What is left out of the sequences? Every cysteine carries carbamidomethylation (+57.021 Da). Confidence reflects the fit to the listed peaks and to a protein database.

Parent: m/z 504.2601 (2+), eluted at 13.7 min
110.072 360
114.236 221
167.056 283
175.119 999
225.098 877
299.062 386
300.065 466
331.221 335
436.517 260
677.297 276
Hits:
#1 SHHSLDRR (90%)
Modifications: none
Calculated mass: 1006.5057 Da
Precursor error: -0.0 ppm
Intensity explained: 64%
Bond coverage: 3 of 7
From protein: Fatty acid synthase (Fasn, P19096)
Protein's organism: Mus musculus
Residues the ladder does not order: S1-H2, H3-D6
Marked peaks: 110.072 = H immonium | 175.119 = y1 | 225.098 = b2 | 331.221 = y2 | 677.297 = b6

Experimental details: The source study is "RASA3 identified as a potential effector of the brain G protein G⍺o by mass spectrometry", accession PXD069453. Organism of origin: Mus musculus. The sample: material: whole brain lysate immunoprecipitate; treatment: control IgG IP; extract: gel plug in-gel tryptic digest. The digesting enzyme was trypsin. Instrument of acquisition: Q Exactive Plus.